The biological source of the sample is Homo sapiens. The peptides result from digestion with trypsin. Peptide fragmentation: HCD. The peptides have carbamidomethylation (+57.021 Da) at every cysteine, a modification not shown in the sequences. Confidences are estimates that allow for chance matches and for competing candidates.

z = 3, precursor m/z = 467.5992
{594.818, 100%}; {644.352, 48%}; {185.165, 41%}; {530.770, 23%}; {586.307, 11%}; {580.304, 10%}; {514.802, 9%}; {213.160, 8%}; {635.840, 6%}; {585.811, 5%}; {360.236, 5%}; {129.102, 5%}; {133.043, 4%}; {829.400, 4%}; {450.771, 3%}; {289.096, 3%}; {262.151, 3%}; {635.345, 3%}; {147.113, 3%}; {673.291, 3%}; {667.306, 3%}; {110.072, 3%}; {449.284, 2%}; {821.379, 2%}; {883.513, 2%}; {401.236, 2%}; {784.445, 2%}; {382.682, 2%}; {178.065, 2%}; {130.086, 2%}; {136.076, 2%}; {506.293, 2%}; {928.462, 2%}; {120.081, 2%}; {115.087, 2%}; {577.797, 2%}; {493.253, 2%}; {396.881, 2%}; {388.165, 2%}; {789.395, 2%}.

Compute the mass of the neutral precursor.
Result 1399.776 Da; calc: (m/z − 1.00728) × 3.

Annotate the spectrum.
{"y1": 147.113, "y3": 360.236, "y7++": 401.236, "y8++": 450.771, "y9++": 514.802, "y10++": 594.818, "y10+++": 396.881, "y11++": 644.352, "b2": 213.160, "y1-H2O": 129.102, "y1-NH3": 130.086, "y7-NH3": 784.445, "y8-NH3": 883.513, "y9-NH3++": 506.293, "y10-H2O++": 585.811, "y10-NH3++": 586.307, "y11-H2O++": 635.345, "y11-NH3++": 635.840, "a2": 185.165, "internal-CQ": 289.096, "internal-VCQ": 388.165, "C(cam) immonium": 133.043}

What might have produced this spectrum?
#1 IVCQVGRLDRGK, secure